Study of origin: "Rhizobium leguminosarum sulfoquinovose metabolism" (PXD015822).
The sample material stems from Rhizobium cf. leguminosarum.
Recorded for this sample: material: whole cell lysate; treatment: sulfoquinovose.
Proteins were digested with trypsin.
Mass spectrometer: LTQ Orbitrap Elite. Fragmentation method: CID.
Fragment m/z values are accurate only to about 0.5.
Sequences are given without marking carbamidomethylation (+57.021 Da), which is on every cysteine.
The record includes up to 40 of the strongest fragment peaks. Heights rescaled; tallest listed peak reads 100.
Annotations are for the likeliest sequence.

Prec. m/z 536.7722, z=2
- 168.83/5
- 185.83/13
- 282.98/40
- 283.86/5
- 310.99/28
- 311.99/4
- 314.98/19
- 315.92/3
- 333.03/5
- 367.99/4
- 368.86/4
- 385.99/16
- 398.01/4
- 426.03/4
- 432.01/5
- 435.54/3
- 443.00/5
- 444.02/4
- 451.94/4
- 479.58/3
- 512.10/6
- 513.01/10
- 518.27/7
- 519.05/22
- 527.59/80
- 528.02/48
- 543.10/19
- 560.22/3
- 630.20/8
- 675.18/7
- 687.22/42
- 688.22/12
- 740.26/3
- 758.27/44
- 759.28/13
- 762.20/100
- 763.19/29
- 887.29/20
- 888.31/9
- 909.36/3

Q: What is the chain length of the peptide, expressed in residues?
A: The peptide is 11 residues long.

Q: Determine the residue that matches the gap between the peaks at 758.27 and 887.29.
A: The observed gap, 129.02, agrees with the residue mass of glutamate (E), 129.04.

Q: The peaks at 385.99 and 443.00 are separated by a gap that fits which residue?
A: The match is glycine (G): gap 57.01, residue mass 57.02.

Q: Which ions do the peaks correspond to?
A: b_2-NH3 (168.83), b_2 (185.83), b_3 (314.98), y_3 (333.03), b_4-H2O (367.99), b_4 (385.99), b_5-NH3 (426.03), b_5 (443.00), y_10 2+ (479.58), b_6-H2O (512.10), b_6-NH3 (513.01), parent-H2O 2+ (527.59), y_5 (543.10), y_6 (630.20), y_7 (687.22), y_7 13C (688.22), y_8 (758.27), y_8 13C (759.28), y_9 (887.29), y_9 13C (888.31)

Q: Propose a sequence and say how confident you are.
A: NAEAGSPLSAR
Probability: 99%

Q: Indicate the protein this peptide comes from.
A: 4-hydroxy-3-methylbut-2-en-1-yl diphosphate synthase (flavodoxin) (ispG, A0A154ISK2, Rhizobium leguminosarum), residues 168 to 178 (shared; other genes: 1).

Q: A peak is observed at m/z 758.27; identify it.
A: The peak at m/z 758.27 comes from y_8, that is, the last 8 residues (AGSPLSAR), charge 1+.

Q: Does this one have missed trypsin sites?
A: None.